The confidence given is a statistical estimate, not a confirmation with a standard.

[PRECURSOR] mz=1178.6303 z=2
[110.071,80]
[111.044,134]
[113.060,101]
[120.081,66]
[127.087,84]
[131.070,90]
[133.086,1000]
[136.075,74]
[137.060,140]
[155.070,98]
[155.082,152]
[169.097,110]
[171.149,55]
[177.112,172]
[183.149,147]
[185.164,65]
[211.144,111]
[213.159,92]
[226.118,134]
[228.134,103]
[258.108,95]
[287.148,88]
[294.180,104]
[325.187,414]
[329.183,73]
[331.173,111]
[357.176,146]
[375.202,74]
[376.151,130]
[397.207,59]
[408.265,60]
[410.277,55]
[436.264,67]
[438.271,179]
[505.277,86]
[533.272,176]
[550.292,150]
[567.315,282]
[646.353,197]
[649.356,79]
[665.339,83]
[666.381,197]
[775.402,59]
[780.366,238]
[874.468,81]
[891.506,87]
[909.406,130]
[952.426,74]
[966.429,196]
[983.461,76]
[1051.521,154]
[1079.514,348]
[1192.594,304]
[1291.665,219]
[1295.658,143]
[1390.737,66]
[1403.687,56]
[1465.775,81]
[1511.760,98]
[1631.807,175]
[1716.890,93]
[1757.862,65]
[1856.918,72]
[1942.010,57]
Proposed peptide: GPAPLNLEVPPHSFVDEGLLVVG
How sure: 0.60
Other possibilities: another sequence or form, 0.40
Observed mass: 2355.246 Da
Marked peaks: 1291.665 b13-H2O | 646.353 b7-NH3 | 533.272 b6-NH3 | 155.082 b2 | 550.292 b6 | 226.118 b3 | 891.506 b9 | 127.087 a2 | 874.468 b9-NH3 | 1465.775 y14 | 110.071 Imm-H | 1856.918 b18 | 120.081 Imm-F | 775.402 b8-NH3

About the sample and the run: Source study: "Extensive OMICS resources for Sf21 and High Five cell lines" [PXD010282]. Species listed for the study: Spodoptera frugiperda and Trichoplusia ni. The sample: strain: Sf21; material: cells; extract: tryptic peptides, high pH reversed-phase prefractionated; method: MaxQuant Andromeda peak list, HCD FTMS. Digestion of the proteins employed trypsin. Note that fragments of known charge are reported as if singly charged.